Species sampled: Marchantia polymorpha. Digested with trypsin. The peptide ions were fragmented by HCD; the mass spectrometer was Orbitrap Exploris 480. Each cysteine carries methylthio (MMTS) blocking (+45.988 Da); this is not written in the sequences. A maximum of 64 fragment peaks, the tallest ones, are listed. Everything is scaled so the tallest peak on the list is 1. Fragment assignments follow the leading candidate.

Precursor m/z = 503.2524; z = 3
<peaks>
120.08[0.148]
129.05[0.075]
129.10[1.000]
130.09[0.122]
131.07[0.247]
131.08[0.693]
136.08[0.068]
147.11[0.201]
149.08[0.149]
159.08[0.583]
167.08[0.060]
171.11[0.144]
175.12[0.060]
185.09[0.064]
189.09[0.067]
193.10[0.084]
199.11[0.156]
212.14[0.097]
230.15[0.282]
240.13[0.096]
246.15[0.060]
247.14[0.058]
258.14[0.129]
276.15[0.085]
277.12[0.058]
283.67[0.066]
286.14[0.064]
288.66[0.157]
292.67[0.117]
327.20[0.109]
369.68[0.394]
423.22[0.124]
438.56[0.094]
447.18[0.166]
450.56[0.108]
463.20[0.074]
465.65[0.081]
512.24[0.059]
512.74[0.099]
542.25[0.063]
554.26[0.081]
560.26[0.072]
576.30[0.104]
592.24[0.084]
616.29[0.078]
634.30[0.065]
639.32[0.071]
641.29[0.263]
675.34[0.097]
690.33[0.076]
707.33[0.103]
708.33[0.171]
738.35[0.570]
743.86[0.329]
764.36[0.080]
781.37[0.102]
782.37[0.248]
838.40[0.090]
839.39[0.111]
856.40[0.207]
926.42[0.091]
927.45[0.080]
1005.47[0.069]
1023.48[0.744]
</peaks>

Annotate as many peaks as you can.
147.11: y1 +K
276.15: y2 +E
423.22: y3 +F
554.26: y4 +M
641.29: y5 +S
738.35: y6 +P
369.68: y6++
839.39: y7 +T
926.42: y8 +S
1023.48: y9 +P
512.24: y9++
576.30: y10++ +K
675.34: y12++ +PT
450.56: y12+++
159.08: b2 +AS
129.10: y1-H2O
130.09: y1-NH3
258.14: y2-H2O
1005.47: y9-H2O
131.08: a2
167.08: int SP-H2O
171.11: int PT-CO
185.09: int SP
189.09: int ST
199.11: int PT
212.14: int TK-H2O
230.15: int TK
277.12: int FE
286.14: int SPT
327.20: int PTK
463.20: int PSMF
592.24: int PSMFE
120.08: imm F

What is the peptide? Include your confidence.
ASPTKPSTPSMFEK
Match probability: 99%